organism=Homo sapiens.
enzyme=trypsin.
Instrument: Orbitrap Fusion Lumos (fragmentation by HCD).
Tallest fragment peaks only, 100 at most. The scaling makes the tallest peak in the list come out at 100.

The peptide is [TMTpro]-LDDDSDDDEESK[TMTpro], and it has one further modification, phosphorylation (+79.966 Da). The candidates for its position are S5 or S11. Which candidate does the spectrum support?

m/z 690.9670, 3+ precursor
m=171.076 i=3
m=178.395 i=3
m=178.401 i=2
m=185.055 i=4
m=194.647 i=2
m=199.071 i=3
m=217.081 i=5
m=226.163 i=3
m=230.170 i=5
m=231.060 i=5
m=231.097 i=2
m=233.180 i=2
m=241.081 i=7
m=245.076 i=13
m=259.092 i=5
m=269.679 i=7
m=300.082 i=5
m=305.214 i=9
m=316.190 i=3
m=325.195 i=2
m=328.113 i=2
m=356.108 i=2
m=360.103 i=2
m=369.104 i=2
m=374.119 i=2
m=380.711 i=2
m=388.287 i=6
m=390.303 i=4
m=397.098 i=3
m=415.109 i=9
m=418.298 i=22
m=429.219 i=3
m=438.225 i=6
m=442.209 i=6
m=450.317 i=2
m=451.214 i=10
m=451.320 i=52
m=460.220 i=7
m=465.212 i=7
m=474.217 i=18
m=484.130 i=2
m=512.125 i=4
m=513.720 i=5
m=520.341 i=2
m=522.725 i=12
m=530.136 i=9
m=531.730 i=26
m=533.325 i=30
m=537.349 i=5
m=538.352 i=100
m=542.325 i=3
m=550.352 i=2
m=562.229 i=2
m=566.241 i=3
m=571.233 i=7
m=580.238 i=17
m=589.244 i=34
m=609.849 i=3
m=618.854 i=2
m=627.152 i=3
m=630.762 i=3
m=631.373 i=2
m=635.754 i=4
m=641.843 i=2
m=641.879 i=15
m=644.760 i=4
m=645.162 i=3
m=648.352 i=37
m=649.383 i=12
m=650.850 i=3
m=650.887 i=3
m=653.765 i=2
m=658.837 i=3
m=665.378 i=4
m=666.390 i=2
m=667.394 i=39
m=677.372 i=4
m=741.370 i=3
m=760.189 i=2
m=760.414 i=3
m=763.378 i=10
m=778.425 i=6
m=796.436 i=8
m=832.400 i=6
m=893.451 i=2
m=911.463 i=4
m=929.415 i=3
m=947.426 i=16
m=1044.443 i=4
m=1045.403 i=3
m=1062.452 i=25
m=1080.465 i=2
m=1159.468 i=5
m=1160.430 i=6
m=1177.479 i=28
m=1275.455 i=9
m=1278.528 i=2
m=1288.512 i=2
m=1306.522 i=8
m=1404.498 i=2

The site turns out to be S5: [TMTpro]-LDDDS[Phospho]DDDEESK[TMTpro]. The site that agrees with y2 at 538.352, y3 at 667.394 and b8 at 1275.455 is S5 and not S11.

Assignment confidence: almost certain, 99%
Peak assignments:
internal ES-18 199.071
internal ES 217.081
y1^2 226.163
internal DD 231.060
internal EE-28 231.097
internal EE-18 241.081
internal DE 245.076
internal EE 259.092
y2^2 269.679
intact tag 305.214
y3-18^2 325.195
internal DEE-18 356.108
internal DDE 360.103
internal DEE 374.119
a1 390.303
b1 418.298
y1 451.320
y2-18 520.341
b2 533.325
y2 538.352
b3 648.352
y3-18 649.383
y3 667.394
b4 763.378
y4-18 778.425
y4 796.436
b5-98 832.400
y5-18 893.451
y5 911.463
b6-98 947.426
b6 1045.403
b7-98 1062.452
b7 1160.430
b8-98 1177.479
b8 1275.455
b9-98 1306.522
b9 1404.498